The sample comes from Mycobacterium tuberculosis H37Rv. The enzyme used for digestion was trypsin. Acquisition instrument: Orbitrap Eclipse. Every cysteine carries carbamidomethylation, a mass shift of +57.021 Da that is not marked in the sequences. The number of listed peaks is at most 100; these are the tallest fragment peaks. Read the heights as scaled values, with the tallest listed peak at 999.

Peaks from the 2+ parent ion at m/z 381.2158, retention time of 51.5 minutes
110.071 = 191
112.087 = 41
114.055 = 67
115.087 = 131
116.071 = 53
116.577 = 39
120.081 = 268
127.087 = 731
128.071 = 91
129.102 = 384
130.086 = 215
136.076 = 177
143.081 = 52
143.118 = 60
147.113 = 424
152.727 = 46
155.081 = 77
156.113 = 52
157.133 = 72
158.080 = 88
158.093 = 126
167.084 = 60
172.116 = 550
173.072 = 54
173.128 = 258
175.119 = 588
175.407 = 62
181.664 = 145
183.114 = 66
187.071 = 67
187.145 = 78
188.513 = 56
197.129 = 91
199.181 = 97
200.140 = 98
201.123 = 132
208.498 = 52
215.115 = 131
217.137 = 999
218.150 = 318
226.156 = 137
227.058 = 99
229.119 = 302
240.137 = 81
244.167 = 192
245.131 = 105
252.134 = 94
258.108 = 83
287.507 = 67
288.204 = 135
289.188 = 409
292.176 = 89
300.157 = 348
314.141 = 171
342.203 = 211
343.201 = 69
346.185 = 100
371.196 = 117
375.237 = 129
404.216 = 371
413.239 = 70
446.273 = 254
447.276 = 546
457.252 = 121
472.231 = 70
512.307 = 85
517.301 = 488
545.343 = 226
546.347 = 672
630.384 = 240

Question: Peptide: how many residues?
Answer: Peptide length = 7 residues.

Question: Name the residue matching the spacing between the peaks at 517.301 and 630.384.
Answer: The interval measures 113.083 and matches leucine or isoleucine (L/I), residue mass 113.084.

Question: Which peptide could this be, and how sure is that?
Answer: {"MLLDAAK": "99%"}

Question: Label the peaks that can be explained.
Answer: 129.10 y1-H2O+ | 130.09 y1-NH3+ | 147.11 y1+ | 200.14 y2-H2O+ | 201.12 y2-NH3+ | 217.14 a2+ | 218.15 y2+ | 245.13 b2+ | 258.11 DAA internal | 289.19 y3+ | 300.16 LDA internal | 342.20 LLD internal | 371.20 LDAA internal | 404.22 y4+ | 413.24 LLDA internal | 517.30 y5+ | 630.38 y6+

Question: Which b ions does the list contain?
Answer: b2.